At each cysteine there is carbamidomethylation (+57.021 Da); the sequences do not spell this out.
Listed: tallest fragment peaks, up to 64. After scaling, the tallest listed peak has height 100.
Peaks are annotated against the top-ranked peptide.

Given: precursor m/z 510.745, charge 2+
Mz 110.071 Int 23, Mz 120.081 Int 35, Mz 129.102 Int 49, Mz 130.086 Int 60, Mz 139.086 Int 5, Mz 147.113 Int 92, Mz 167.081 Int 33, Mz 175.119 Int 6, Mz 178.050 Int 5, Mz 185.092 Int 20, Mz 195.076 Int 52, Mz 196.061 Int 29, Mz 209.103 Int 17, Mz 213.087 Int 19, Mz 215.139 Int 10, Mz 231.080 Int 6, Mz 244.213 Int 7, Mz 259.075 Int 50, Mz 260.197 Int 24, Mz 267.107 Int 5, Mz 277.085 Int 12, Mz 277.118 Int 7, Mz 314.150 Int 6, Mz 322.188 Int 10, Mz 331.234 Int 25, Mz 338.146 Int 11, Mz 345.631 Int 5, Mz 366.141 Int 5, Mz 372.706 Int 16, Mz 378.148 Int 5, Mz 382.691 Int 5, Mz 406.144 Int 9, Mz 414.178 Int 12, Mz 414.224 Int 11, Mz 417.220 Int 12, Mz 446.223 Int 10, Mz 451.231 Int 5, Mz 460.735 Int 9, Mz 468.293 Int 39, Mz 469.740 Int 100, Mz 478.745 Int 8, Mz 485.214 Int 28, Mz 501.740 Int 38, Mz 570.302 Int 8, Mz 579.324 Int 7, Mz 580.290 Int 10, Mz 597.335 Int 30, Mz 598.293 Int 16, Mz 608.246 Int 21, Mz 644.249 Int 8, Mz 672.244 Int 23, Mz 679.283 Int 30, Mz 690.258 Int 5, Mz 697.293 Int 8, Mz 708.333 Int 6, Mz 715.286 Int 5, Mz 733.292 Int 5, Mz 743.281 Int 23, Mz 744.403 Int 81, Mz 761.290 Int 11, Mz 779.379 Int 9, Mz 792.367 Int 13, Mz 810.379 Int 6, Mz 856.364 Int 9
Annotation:
m/z 147.11: y1
m/z 744.40: y6
m/z 130.09: y1-NH3
m/z 259.08: b2-H2O
m/z 129.10: y1-H2O
m/z 468.29: y4
m/z 501.74: parent-H2O++
m/z 120.08: immonium F
m/z 597.34: y5
m/z 485.21: internal FEHA
m/z 331.23: y3
m/z 260.20: y2
m/z 743.28: b6-H2O
m/z 110.07: immonium H
m/z 672.24: b5-H2O
m/z 213.09: b2-CH4SO
m/z 209.10: internal HA
m/z 372.71: y6++
m/z 277.09: b2
m/z 414.18: internal FEH
m/z 338.15: internal EHA
m/z 414.22: y7-CH4SO++
m/z 761.29: b6
m/z 446.22: y7++
m/z 322.19: internal HAI
m/z 406.14: b3-H2O
m/z 856.36: b7-H2O
m/z 697.29: b6-CH4SO
m/z 478.75: parent-CH4SO++
m/z 579.32: y5-H2O
m/z 277.12: internal FE
m/z 810.38: b7-CH4SO
m/z 690.26: b5
m/z 267.11: internal EH
m/z 451.23: internal EHAI
m/z 733.29: a6
m/z 345.63: b5++
Possible sequences:
- EM(+15.99)FEHAIK (0.99)
Elemental formula: C45H69N11O14S | Intensity explained: 65% | Cleavages seen: 7 of 7 | Protein match: fructose-bisphosphate aldolase (EHI_098570, C4LXD7)

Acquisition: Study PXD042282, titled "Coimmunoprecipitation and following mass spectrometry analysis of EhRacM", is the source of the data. The biological source of the sample is Entamoeba histolytica HM-1:IMSS. The sample: strain: HM-1:IMSS; material: trophozoites; genotype: empty vector (pEhEx-HA mock); treatment: DSP crosslinking; medium: BIS medium; extract: anti-HA co-immunoprecipitation eluate. The digesting enzyme was trypsin. These spectra were measured on Orbitrap Fusion Lumos.